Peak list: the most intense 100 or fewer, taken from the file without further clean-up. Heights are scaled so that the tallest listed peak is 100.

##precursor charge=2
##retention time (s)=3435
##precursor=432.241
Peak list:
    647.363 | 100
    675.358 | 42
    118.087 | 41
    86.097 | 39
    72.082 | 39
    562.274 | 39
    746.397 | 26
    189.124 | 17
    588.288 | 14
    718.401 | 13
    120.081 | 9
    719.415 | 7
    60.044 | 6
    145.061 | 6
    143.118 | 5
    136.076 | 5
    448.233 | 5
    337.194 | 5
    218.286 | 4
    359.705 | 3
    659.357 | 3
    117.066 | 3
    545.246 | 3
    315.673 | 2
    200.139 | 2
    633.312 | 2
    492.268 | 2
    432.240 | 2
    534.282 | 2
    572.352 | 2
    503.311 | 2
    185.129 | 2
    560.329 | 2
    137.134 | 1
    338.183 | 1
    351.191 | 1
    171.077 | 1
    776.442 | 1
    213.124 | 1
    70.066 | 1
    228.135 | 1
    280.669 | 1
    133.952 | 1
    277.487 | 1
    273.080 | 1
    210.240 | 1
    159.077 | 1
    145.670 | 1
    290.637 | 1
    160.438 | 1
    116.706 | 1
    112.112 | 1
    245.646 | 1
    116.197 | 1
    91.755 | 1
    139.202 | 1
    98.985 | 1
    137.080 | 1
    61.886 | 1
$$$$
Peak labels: y_1 +V = 118.087, y_2 +A = 189.124, y_5 +RNI = 572.352, y_6 +F = 719.415, y_7 +G = 776.442, b_2 +SG = 145.061, b_4 +FR = 448.233, b_5 +N = 562.274, b_6 +I = 675.358, b_6^2 = 338.183, b_7 +A = 746.397, b_5-NH3 = 545.246, a_1 = 60.044, a_2 = 117.066, a_5 = 534.282, a_6 = 647.363, a_7 = 718.401, parent^2 = 432.240, int(IA) = 185.129, int(NI-CO) = 200.139, int(NI) = 228.135, V immonium = 72.082, L/I immonium = 86.097, F immonium = 120.081
Match: SGFRNIAV
Confidence: almost certain
Formula: C38H62N12O11
Monoisotopic mass: 862.4661 Da
Intensity explained: 86%
Bonds covered: 7 of 7
Organism: Homo sapiens
Measured neutral mass: 862.467 Da
Stretches of unproven order: none

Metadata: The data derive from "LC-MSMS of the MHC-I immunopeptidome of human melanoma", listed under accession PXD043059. Material from Homo sapiens was analysed. Sample conditions: extract: MHC class I immunoprecipitated peptides. No protease was used to prepare these peptides. The instrument in this experiment was orbitrap.